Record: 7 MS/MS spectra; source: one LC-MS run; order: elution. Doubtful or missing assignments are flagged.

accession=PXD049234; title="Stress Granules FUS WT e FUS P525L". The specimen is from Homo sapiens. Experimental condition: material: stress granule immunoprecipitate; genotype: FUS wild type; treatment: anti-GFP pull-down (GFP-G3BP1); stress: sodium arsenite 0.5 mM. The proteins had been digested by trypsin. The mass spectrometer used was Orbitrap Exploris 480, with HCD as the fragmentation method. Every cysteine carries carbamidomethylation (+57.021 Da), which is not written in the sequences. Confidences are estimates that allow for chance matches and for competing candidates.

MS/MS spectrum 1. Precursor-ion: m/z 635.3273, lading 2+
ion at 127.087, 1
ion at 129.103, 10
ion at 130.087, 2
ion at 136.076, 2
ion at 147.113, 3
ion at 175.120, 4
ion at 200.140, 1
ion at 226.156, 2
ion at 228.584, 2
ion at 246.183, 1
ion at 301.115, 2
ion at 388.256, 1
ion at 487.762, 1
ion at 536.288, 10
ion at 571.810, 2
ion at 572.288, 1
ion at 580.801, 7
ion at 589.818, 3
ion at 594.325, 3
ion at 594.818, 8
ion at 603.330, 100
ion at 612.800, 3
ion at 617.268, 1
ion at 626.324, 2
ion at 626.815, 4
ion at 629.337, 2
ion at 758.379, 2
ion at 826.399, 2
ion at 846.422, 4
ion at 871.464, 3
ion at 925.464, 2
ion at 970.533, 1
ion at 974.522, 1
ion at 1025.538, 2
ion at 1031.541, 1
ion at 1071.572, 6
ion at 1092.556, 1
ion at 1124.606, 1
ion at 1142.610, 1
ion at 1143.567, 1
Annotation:
y1 +R 175.120
y9-NH3 871.464
y11-NH3 1025.538
precursor-H2O 2+ 626.324
precursor-NH3 2+ 626.815
Possible identities: {"GP(+15.99)GGPR(+28.03)GGLGGGMR": "25%", "GPGGPR(+28.03)GGLGGGM(+15.99)R": "5%", "something unlisted": "70%"}
The fragments leave the site open.

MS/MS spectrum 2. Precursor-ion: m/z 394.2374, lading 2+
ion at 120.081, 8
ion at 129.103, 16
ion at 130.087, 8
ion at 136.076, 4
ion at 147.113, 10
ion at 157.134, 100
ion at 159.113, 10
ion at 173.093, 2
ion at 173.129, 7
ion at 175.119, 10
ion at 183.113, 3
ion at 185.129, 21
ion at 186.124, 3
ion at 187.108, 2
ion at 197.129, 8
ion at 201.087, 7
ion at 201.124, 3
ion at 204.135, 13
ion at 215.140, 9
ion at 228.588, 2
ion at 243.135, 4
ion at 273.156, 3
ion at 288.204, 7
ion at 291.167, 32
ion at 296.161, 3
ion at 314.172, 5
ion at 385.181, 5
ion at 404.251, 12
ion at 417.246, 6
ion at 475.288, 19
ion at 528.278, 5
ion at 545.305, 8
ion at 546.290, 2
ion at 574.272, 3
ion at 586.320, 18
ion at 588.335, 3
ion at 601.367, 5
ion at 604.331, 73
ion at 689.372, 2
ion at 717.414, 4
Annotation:
y1 +K 147.113
b2 +KG 186.124
b5 +QVD 528.278
y1-H2O 129.103
y1-NH3 130.087
Possible identities: {"KGQVDLK": "40%", "KAAQELK": "15%", "something unlisted": "45%"}
More than one sequence is compatible with the scan.

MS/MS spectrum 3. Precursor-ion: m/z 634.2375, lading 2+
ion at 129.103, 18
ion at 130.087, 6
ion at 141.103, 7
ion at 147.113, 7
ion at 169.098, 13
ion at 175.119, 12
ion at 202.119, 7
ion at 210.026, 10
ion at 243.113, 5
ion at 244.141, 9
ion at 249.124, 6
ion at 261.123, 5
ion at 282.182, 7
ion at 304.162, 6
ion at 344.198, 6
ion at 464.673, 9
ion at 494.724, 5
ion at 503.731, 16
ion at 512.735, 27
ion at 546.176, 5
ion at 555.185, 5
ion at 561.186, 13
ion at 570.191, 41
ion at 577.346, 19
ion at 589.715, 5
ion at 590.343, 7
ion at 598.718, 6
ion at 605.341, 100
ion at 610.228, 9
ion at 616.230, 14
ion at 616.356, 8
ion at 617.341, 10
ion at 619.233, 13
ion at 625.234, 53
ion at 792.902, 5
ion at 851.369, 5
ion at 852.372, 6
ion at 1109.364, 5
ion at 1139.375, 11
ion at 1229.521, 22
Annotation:
y1 +R 175.119
y2 +E 304.162
y10 2+ 598.718
b2 +AP 169.098
y10-H2O 2+ 589.715
a2 141.103
precursor-H2O 2+ 625.234
Possible identities: {"APCCSESGDER": "65%", "something unlisted": "35%"}

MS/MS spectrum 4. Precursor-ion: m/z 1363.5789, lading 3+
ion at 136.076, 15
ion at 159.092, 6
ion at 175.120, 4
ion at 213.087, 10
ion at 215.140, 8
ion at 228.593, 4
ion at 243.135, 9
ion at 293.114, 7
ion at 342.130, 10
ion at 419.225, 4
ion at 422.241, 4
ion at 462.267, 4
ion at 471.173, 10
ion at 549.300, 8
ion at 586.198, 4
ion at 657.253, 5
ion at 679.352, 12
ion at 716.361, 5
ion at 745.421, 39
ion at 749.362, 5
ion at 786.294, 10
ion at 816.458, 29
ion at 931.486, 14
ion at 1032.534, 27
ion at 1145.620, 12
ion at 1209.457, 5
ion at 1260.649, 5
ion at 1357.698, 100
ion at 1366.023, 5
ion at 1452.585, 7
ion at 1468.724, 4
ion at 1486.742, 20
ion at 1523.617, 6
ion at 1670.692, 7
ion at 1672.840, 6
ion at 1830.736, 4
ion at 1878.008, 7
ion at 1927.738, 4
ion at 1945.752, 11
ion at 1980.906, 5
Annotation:
y1 +R 175.120
y4 +SLS 462.267
y5 +S 549.300
y7 +PV 745.421
y8 +A 816.458
y9 +D 931.486
y10 +T 1032.534
y11 +I 1145.620
y12 +D 1260.649
y13 +P 1357.698
y13 2+ 679.352
y14 +E 1486.742
b2 +EL 243.135
b13 1452.585
b14 +A 1523.617
b15 +F 1670.692
b16 +C 1830.736
b17 +D 1945.752
b23 2+ 1366.023
y14-H2O 1468.724
b17-H2O 1927.738
a2 215.140
int(DP) 213.087
int(YE) 293.114
int(DPE) 342.130
int(PEDE) 471.173
int(PEDEW) 657.253
int(PEDEWE) 786.294
Y immonium 136.076
W immonium 159.092
Possible identities: {"ELYESN(+0.98)GSNRGEDAFCDPEDEWEPDITDAPVSSLSR as its M+1 isotope": "75%", "ELYESNGSN(+0.98)RGEDAFCDPEDEWEPDITDAPVSSLSR as its M+1 isotope": "15%"}
Protein match: Kinesin-like protein KIF14 (KIF14, Q15058)

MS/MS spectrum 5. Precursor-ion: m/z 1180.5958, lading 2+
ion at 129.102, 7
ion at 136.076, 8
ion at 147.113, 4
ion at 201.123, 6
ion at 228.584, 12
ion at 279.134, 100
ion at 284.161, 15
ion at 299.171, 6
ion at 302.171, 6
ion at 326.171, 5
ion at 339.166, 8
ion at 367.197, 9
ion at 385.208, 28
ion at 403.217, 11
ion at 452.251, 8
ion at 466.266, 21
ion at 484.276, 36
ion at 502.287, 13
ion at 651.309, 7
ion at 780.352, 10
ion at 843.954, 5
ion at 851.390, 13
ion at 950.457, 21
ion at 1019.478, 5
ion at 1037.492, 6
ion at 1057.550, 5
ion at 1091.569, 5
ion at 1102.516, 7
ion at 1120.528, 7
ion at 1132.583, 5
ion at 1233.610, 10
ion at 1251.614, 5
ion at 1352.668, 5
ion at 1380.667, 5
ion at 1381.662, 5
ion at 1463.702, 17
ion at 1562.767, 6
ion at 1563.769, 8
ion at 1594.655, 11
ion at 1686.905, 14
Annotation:
y2 +PY 279.134
b3 +TTV 302.171
b4 +T 403.217
b5 +V 502.287
b14 1352.668
b3-H2O 284.161
b4-H2O 385.208
b5-H2O 484.276
int(TV) 201.123
Y immonium 136.076
Possible identities: {"TTVTVPNDGGPIEAVSTIETVPY": "60%", "something unlisted": "40%"}

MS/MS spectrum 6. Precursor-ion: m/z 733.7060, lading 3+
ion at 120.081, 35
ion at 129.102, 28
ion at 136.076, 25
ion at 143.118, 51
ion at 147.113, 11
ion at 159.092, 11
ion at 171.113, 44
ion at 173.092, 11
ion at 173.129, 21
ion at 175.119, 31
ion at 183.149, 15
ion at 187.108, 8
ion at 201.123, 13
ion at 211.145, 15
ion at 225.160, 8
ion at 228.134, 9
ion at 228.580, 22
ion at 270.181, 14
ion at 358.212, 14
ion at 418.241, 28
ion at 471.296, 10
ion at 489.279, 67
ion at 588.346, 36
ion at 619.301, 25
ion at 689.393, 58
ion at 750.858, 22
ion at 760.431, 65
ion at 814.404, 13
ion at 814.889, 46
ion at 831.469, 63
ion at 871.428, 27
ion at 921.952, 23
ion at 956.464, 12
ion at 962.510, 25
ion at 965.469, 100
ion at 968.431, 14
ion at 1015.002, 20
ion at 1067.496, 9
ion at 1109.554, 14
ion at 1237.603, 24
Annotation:
y1 +R 175.119
y4 +GSV 418.241
y5 +A 489.279
y6 +V 588.346
y7 +T 689.393
y8 +A 760.431
y9 +A 831.469
y10 +M 962.510
y15 2+ 750.858
y16 2+ +Q 814.889
y17 2+ +L 871.428
y18 2+ +T 921.952
y19 2+ +S 965.469
y20 2+ +V 1015.002
b2 +GL 171.113
b3 +V 270.181
b11 1109.554
b12 +Q 1237.603
y19-H2O 2+ 956.464
a2 143.118
int(AT) 173.092
int(TV-CO) 173.129
int(VS) 187.108
int(TV) 201.123
int(VAG) 228.134
Possible identities: {"GLVSTLQSATEQMAATVAGSVR with a sodium ion in place of a proton (+21.982 Da); the site is not settled": "90%"}
Protein match: Enhancer of mRNA-decapping protein 4 (EDC4, Q6P2E9)

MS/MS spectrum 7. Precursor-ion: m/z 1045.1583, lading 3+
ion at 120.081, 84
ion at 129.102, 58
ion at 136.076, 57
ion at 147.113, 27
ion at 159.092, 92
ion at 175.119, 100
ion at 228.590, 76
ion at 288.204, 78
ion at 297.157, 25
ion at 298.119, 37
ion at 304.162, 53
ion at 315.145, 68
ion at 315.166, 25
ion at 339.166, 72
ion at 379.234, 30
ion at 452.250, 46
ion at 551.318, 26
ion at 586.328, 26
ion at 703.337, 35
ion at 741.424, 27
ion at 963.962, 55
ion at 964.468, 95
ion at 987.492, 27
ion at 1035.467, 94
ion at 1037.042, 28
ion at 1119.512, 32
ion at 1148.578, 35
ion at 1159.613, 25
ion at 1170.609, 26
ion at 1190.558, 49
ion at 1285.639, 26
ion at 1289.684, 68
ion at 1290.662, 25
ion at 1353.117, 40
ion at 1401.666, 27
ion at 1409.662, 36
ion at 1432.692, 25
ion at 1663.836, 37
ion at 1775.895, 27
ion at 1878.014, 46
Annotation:
y1 +R 175.119
y2 +E 304.162
y10 1148.578
y11 +H 1285.639
y23 2+ 1353.117
y24 2+ +I 1409.662
b2 +WQ 315.145
y19-NH3 2+ 1119.512
b2-NH3 298.119
F immonium 120.081
W immonium 159.092
Possible identities: {"WQISSFEEQDAHELFHVITSSLEDER as its M+1 isotope": "90%"}
Intensity explained: 32% | Protein match: Ubiquitin carboxyl-terminal hydrolase 30 (USP30, Q70CQ3) | Residues the ladder does not order: W1-Q2, S4-F15, V17-D24